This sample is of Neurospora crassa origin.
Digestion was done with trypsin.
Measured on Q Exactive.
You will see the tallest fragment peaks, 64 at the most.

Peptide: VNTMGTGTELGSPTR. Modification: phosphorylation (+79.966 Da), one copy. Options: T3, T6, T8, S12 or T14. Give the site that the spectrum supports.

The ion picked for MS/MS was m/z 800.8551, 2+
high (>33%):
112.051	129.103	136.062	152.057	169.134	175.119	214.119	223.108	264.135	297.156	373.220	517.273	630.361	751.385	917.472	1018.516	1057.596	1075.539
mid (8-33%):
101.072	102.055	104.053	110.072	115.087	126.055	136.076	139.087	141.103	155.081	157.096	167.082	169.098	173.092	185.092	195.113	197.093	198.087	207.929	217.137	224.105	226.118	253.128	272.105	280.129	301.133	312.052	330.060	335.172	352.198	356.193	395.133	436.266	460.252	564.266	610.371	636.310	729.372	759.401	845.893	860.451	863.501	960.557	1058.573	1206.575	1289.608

Compatible with b3 at 395.133, y10 at 1018.516 and y11 at 1075.539: T3. Not compatible: T6. T3 fits y9 at 917.472, y10 at 1018.516 and y11 at 1075.539; the alternative, T8, fails to. Take y5 at 517.273, y9 at 917.472 and y11 at 1075.539: this evidence fits T3 and not S12. The site is T3: VNT(+79.97)MGTGTELGSPTR.

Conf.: 99%
Labelled peaks: 102.06 = imm(E) | 104.05 = imm(M) | 175.12 = y1 | 197.09 = b2-NH3 | 214.12 = b2 | 297.16 = b3-H3PO4 | 356.19 = y3-NH3 | 373.22 = y3 | 395.13 = b3 | 460.25 = y4 | 517.27 = y5 | 630.36 = y6 | 759.40 = y7 | 860.45 = y8 | 917.47 = y9 | 1018.52 = y10 | 1075.54 = y11 | 1206.58 = y12 | 1289.61 = y13-H3PO4